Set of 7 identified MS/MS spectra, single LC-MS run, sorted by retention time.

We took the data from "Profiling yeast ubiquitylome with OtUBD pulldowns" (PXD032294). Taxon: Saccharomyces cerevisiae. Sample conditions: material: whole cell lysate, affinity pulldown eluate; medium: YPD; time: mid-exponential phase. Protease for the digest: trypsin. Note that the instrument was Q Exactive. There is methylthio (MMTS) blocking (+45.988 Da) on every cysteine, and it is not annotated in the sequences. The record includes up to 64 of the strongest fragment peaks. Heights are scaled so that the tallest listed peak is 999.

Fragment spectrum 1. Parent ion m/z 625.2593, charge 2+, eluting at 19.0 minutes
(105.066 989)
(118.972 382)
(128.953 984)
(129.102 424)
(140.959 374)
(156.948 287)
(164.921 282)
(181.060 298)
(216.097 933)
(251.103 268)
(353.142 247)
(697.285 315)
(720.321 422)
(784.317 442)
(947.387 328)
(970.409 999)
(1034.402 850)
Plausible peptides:
1. SQSYSSSNM[Oxidation]SR: 90%
Assignments: b2 = 216.097, y6 = 697.285, y7-CH4SO = 720.321, y7 = 784.317, y8 = 947.387, y9-CH4SO = 970.409, y9 = 1034.402

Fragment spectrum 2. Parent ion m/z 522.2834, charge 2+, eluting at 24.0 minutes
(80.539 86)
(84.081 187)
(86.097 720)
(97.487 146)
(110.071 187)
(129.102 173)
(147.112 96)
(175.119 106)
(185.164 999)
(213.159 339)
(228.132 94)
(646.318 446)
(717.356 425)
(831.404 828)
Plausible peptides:
1. VINASQQQR: 99%
Assignments: Imm-L/I = 86.097, y1 = 175.119, a2 = 185.164, b2 = 213.159, int. IN = 228.132, y5 = 646.318, y6 = 717.356, y7 = 831.404

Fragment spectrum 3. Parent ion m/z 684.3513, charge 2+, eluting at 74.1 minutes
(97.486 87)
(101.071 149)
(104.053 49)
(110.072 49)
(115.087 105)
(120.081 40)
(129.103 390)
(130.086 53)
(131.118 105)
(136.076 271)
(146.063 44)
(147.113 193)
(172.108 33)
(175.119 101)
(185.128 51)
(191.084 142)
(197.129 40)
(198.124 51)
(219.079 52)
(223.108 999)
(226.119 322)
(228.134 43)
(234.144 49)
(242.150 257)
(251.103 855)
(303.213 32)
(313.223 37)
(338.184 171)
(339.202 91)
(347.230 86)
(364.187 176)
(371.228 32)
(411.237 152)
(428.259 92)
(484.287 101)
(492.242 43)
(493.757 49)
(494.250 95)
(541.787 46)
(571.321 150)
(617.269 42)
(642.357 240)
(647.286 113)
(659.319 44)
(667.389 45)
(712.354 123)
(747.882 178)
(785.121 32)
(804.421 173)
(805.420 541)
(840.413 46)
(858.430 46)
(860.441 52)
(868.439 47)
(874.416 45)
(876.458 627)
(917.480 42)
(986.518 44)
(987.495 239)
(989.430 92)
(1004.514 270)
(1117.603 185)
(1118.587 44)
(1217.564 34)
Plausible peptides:
1. SYLQAYASHSLK: 99%
Assignments: Imm-Q = 101.071, Imm-H = 110.072, y1-H2O = 129.103, y1-NH3 = 130.086, Imm-Y = 136.076, y1 = 147.113, a2 = 223.108, int. LQ = 242.150, b2 = 251.103, int. HSL = 338.184, y3 = 347.230, b3 = 364.187, y4 = 484.287, b4 = 492.242, y9-H2O^2 = 493.757, y9-NH3^2 = 494.250, y5 = 571.321, y6 = 642.357, y7 = 805.420, y8 = 876.458, y9-NH3 = 987.495, y9 = 1004.514, y10 = 1117.603

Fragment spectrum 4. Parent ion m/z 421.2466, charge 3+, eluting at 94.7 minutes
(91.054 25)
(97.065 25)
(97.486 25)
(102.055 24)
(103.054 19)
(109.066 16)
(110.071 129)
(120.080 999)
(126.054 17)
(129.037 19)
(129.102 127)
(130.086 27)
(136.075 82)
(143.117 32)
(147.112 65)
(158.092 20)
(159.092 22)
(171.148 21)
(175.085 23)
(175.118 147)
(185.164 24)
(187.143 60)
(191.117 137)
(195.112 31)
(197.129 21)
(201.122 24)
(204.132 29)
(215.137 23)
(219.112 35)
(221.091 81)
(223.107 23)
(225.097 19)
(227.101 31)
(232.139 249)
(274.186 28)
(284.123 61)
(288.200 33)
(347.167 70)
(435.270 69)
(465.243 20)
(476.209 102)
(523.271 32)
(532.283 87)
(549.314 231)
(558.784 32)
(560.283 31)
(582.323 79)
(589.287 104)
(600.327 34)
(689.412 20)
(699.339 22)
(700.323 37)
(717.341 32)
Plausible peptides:
1. KQIETINFLR: 99%
Assignments: Imm-E = 102.055, b2-H2O^2 = 120.080, y1-NH3 = 158.092, y1 = 175.118, int. TI-CO = 187.143, int. TI-H2O = 197.129, int. TI = 215.137, y2 = 288.200, y3 = 435.270, y4-NH3 = 532.283, y4 = 549.314, b5-H2O = 582.323, b5 = 600.327

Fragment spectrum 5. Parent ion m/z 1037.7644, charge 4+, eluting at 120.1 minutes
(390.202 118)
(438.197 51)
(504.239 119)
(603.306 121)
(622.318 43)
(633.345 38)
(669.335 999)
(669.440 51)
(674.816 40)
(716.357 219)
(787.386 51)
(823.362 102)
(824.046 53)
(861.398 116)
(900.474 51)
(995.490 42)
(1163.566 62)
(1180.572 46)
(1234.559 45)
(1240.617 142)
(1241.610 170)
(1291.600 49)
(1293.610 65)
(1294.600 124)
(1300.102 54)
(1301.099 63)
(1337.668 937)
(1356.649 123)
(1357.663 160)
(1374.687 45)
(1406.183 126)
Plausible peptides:
1. NGELVM[Oxidation]HVVSEHVENAGVHSGDATLIVPPQDLAPETVDR: 90%
Assignments: int. PPQD = 438.197, int. PPQDLA = 622.318, y12^2 = 669.335, b12^2 = 674.816, y6 = 716.357, y7 = 787.386, y8 = 900.474, b9 = 995.490, y33^3 = 1163.566, b24-H2O^2 = 1234.559, y11 = 1240.617, y11 13C = 1241.610, b25-NH3^2 = 1291.600, b25^2 = 1300.102, y12 = 1337.668, b26^2 = 1356.649, b27^2 = 1406.183

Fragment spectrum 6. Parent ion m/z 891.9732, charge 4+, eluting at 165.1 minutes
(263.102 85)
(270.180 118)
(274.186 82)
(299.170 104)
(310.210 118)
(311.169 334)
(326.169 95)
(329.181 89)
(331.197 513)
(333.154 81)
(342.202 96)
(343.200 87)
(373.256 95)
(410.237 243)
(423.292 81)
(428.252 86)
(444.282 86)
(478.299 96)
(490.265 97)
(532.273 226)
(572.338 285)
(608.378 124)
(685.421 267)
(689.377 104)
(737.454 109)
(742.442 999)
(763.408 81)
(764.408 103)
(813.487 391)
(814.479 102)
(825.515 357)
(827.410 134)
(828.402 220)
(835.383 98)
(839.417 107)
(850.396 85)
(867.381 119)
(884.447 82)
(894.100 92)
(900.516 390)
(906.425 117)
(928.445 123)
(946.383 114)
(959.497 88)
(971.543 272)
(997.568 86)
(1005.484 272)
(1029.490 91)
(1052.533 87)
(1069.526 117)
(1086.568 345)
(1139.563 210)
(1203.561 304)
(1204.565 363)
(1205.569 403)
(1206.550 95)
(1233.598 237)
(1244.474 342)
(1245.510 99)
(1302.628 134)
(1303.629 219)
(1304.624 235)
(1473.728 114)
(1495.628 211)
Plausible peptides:
1. IQSVPLVIGQFLEPIDQNTGIVSSTTGM[Oxidation]SYVVR: 90%
Assignments: y2 = 274.186, b3-H2O = 311.169, b3 = 329.181, y3 = 373.256, b4-H2O = 410.237, b4 = 428.252, b7 = 737.454, y7-CH4SO = 763.408, y7 = 827.410, y8 = 928.445, y9 = 1029.490, y10-CH4SO = 1052.533, y11-CH4SO = 1139.563, y11 = 1203.561, y11 13C = 1204.565, y11 13C2 = 1205.569, y12 = 1302.628

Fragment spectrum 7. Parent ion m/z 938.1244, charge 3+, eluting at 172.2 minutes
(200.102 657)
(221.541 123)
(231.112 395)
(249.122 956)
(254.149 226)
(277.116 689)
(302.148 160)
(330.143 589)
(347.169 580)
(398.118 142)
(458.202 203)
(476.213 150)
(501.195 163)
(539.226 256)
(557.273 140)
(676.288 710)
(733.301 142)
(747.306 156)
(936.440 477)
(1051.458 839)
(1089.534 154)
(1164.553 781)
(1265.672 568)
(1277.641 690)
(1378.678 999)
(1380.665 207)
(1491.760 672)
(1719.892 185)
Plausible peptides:
1. EFAQVDTGSSADILTLLDFLHSCGVK: 90%
Assignments: int. AQ = 200.102, a2 = 249.122, b2 = 277.116, b3-H2O = 330.143, int. FAQ = 347.169, b4-H2O = 458.202, b4 = 476.213, y5 = 539.226, b5-H2O = 557.273, y6 = 676.288, y8 = 936.440, y9 = 1051.458, y10 = 1164.553, y11 = 1277.641, y12 = 1378.678, y13 = 1491.760, y15 = 1719.892